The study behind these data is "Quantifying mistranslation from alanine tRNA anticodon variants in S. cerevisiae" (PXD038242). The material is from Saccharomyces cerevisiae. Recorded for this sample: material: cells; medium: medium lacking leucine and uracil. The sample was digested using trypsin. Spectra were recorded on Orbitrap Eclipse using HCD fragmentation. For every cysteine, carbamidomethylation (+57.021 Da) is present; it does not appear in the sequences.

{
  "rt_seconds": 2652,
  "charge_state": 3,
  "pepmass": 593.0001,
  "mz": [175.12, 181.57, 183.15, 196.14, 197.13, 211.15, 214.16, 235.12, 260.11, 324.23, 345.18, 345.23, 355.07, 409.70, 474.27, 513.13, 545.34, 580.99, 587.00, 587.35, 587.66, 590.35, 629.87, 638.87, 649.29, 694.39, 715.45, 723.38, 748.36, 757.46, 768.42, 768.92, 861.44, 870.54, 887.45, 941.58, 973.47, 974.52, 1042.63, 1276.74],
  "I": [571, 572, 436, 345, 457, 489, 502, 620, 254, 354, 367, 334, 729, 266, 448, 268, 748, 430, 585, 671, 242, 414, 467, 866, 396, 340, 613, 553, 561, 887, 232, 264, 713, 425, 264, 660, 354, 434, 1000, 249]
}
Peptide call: QIMQPHTAIK(+42.01)LK(+42.01)ER, probability 90%
Mods: acetylation on K10 and acetylation on K12 | Chemical formula: C78H133N23O22S | Precursor error: +3.8 ppm | Backbone bonds with an ion: 10 of 13 | Species: Saccharomyces cerevisiae
Ion assignments:
ion	m/z
y1	175.12
a2	214.16
int. PH	235.12
int. MQ	260.11
b7-H2O++	409.70
y3	474.27
parent-H2O+++	587.00
y4	587.35
y9++	590.35
y10-H2O++	629.87
y10++	638.87
y11-NH3++	694.39
y5	757.46
y12++	768.42
y12++ isotope	768.92
y6	870.54
y7	941.58
y8	1042.63
y10	1276.74